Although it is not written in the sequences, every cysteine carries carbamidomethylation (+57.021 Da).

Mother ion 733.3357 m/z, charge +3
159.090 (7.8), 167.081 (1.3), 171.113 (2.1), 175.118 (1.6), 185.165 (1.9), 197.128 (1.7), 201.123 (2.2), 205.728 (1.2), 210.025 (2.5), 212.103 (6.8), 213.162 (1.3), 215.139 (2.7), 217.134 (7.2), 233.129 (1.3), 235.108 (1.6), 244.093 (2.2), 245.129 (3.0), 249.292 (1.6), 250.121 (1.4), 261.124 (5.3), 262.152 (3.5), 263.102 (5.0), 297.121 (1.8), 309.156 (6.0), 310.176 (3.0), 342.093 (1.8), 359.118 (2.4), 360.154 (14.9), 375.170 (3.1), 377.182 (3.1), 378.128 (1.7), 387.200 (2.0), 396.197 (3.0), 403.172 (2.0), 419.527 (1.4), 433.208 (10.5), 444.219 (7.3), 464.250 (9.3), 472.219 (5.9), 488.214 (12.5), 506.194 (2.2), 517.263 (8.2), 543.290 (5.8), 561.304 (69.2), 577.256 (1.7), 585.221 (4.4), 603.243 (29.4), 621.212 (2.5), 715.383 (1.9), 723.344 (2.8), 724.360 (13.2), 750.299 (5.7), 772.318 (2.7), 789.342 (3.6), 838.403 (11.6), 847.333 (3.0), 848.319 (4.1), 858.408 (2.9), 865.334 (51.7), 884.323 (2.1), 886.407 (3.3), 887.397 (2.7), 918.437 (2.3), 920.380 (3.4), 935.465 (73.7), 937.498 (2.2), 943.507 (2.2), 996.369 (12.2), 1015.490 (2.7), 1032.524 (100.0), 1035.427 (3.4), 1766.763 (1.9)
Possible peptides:
1. GIPFDQDFDMPPNYPPGYK: 0.99
Modified residues: none
Chemical formula: C103H140N22O30S
Calculated mass: 2196.9826 Da
Share of listed intensity explained: 67%
Bond coverage: 9 of 18
Annotated peaks: y2+ at 310.176, y4+ at 464.250, y5+ at 561.304, y6+ at 724.360, y7+ at 838.403, y8+ at 935.465, y9+ at 1032.524, b2+ at 171.113, b9+ at 1035.427, y8-NH3+ at 918.437, y9-NH3+ at 1015.490, y15-NH3+ at 1766.763, PN internal at 212.103, PF-CO internal at 217.134, YP-CO internal at 233.129, FD-CO internal at 235.108, DQ internal at 244.093, PF internal at 245.129, YP internal at 261.124, FD internal at 263.102, PPN internal at 309.156, DQD internal at 359.118, PFD internal at 360.154, DFD internal at 378.128, PPNY internal at 472.219, PFDQ internal at 488.214, PFDQD internal at 603.243

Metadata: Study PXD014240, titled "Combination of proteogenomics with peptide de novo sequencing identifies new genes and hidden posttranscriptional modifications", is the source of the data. organism=Sordaria macrospora. Experimental condition: strain: R19027 (wild type); genotype: wild type; genome: PRJNA391581; material: mycelium; time: 7 days; medium: BMM liquid medium; method: trypsin digestion, pH 8. Peptides were generated by digestion with trypsin.